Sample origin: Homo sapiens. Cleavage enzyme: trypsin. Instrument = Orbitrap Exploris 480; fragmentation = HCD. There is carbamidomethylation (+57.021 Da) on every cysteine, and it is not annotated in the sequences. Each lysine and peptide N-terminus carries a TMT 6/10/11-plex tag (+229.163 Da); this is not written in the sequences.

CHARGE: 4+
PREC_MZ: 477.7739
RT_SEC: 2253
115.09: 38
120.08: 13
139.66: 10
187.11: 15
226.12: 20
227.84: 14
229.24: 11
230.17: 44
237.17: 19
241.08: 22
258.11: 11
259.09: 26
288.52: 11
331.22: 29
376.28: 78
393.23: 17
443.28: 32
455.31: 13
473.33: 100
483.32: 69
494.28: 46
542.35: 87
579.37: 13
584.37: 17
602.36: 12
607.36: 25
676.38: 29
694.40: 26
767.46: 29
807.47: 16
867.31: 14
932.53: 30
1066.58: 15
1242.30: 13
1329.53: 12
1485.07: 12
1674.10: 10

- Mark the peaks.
  - 376.28: y1
- 473.33: y2
- 237.17: y2^2
- 602.36: y3
- 331.22: b1
- 494.28: b2
- 607.36: b3
- 694.40: b4
- 807.47: b5
- 455.31: y2-H2O
- 584.37: y3-H2O
- 676.38: b4-H2O
- 579.37: a3
- 241.08: internal EE-H2O
- 258.11: internal QE
- 259.09: internal EE
- 230.17: intact tag

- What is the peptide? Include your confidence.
  1. TYLSIEEIQEPK, probability 0.99

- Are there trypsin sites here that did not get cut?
  No, none.

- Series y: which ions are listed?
  y1, y2 and y3.

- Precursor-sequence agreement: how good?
  From the calculated m/z, 477.7737, an error of +0.4 ppm follows.

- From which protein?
  Interphotoreceptor matrix proteoglycan 2 (IMPG2, Q9BZV3), residues 31 to 42.